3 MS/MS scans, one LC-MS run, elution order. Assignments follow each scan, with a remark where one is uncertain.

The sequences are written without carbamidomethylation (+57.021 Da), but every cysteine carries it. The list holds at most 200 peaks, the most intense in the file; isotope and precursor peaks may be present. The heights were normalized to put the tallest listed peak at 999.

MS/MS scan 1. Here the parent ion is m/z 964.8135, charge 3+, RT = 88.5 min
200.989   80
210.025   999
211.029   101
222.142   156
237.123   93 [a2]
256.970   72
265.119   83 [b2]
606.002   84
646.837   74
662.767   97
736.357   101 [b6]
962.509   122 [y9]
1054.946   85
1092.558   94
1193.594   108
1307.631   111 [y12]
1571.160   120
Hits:
1. YTNTQKPIICHNLDTETSGCVVLAR at M+2 (prob. 0.60)

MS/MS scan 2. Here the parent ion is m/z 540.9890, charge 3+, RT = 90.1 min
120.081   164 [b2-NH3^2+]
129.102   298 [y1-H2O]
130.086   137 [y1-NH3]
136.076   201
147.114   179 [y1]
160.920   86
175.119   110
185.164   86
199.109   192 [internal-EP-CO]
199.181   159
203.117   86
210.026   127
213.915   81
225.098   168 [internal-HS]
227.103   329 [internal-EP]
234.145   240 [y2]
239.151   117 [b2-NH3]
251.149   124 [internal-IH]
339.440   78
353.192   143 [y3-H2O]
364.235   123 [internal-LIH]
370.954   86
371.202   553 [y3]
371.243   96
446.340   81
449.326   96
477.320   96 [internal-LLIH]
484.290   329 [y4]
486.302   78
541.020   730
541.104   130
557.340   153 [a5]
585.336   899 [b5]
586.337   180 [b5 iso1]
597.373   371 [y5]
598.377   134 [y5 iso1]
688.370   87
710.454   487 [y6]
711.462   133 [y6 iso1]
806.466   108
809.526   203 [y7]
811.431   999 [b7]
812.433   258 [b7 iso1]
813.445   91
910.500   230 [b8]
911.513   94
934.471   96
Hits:
1. VRLSEPEVLLIHSK at M+1 (prob. 0.99)
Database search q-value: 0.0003

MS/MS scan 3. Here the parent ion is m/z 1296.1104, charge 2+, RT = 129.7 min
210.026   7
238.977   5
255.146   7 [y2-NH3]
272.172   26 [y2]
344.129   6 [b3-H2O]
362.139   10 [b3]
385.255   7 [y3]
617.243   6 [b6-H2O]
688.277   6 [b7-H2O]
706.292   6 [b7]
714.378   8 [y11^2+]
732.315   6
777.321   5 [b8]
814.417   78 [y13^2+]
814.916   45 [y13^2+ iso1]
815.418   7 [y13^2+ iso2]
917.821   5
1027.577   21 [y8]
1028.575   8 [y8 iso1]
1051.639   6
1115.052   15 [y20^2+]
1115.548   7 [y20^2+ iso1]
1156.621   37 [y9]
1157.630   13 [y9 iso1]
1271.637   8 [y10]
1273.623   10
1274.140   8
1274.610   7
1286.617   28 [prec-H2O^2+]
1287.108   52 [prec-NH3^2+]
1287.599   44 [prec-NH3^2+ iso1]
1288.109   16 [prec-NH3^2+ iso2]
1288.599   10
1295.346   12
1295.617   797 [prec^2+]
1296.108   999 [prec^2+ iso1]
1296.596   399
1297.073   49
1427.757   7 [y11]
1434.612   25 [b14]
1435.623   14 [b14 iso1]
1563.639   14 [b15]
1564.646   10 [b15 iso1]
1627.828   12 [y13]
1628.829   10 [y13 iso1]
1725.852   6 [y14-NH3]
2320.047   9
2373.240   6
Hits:
1. MTEMAAAAADAERDEKGFFYLPR at M+1 (prob. 0.90)
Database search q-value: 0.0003

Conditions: Species listed for the study: Leishmania tarentolae and Trypanosoma cruzi cruzi. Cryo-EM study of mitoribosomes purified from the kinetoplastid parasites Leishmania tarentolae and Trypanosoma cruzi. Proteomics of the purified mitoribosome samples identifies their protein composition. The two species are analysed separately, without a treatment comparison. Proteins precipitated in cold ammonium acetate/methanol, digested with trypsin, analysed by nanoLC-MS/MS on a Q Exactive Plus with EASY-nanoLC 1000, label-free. Proteins were cut into peptides with trypsin. Tandem mass spectra were obtained by HCD.